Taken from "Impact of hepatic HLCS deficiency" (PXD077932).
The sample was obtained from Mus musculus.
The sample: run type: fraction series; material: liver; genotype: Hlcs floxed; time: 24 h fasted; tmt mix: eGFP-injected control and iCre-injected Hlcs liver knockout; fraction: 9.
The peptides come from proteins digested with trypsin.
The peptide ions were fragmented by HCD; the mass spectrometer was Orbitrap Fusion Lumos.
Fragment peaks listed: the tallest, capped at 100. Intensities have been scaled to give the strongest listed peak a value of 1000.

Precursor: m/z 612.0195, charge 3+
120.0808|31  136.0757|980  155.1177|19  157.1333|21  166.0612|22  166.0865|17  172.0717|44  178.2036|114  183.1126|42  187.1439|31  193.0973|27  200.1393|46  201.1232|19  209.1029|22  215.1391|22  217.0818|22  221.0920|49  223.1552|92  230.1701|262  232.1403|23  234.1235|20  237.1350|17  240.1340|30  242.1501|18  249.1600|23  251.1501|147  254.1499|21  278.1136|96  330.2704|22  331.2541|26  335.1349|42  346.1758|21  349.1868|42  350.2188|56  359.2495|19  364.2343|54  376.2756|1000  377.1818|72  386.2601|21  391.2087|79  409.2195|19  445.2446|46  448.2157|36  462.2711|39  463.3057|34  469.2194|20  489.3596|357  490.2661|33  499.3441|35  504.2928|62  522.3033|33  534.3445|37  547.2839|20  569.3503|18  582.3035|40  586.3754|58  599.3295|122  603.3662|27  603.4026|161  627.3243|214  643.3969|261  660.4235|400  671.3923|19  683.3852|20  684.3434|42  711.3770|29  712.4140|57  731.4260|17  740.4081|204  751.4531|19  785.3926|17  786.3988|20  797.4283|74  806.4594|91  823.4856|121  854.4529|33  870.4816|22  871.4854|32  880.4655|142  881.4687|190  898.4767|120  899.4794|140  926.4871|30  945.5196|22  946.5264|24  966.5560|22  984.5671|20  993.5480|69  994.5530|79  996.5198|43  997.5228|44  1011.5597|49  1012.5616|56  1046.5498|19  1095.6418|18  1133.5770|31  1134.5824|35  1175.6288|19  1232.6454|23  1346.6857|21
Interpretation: GGYVLHIGTIYGNLK[+229.1629] (0.99)
Modifications: a TMT 6/10/11-plex tag on K15
Molecular formula: C83[13C]4H137N20[15N]O22
Calculated monoisotopic mass: 1833.0352 Da
Precursor mass error: +0.8 ppm
Explained intensity: 75%
Bonds covered: 12 of 14
Neutral mass: 1833.037 Da
Order not fixed by the main ion series: G1-Y3
Assigned peaks: 136.08 is imm Y, 172.07 is internal-GN, 187.14 is internal-TI-CO, 193.10 is internal-GY-CO, 215.14 is internal-TI, 221.09 is internal-GY, 223.16 is internal-LH-CO, 230.17 is intact tag, 251.15 is internal-LH, 278.11 is b3, 335.13 is internal-YGN, 349.19 is a4, 350.22 is internal-VLH, 359.25 is y1-NH3, 364.23 is internal-LHI, 376.28 is y1, 377.18 is b4, 409.22 is internal-HIGT, 448.22 is internal-IYGN, 462.27 is a5, 463.31 is internal-VLHI, 489.36 is y2, 490.27 is b5, 586.38 is y3-NH3, 599.33 is a6, 603.40 is y3, 627.32 is b6, 643.40 is y4-NH3, 660.42 is y4, 712.41 is a7, 740.41 is b7, 797.43 is b8, 806.46 is y5-NH3, 823.49 is y5, 870.48 is a9, 880.47 is b9-H2O, 898.48 is b9, 993.55 is b10-H2O, 994.55 is b10-H2O iso1, 1011.56 is b10, 1012.56 is b10 iso1